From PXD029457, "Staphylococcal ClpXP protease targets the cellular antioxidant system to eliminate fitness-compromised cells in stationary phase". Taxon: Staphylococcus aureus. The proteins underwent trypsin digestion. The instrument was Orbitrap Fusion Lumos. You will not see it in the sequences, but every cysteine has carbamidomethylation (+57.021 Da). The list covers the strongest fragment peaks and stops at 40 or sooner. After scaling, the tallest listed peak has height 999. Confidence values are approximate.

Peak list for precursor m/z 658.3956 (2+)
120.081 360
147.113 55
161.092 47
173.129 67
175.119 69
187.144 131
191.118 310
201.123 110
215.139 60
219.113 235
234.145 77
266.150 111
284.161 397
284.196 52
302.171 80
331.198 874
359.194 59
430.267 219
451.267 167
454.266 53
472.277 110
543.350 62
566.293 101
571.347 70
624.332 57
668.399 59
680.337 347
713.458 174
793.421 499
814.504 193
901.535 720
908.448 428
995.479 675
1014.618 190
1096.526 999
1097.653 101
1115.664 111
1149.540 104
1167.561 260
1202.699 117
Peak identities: 147.113 y1+, 173.129 a2+, 187.144 internal-TI-CO, 201.123 b2+, 215.139 internal-TI, 234.145 y2+, 284.161 b3-H2O+, 284.196 internal-GLI, 302.171 b3+, 331.198 y3+, 359.194 internal-ISTG, 430.267 y4+, 451.267 y9++, 543.350 y5+, 713.458 y7+, 814.504 y8+, 901.535 y9+, 1014.618 y10+, 1097.653 y11-H2O+, 1115.664 y11+, 1202.699 y12+
Match: LSTISTGLIVPSK - firm, 99%
PTMs: none; Elemental formula: C59H106N14O19; Calculated mass: 1314.7759 Da; Precursor mass error: +0.6 ppm; Intensity explained: 45%; Bond coverage: 11 of 12; Observed mass: 1314.777 Da; Stretches of unproven order: G7-L8
Likely interfering peptide: FATSDLNDLYR/2 at m/z 657.82, with 175.119 y1+, 219.113 b2+, 566.293 y4+, 680.337 y5+, 793.421 y6+, 908.448 y7+, 995.479 y8+, 1096.526 y9+, 1167.561 y10+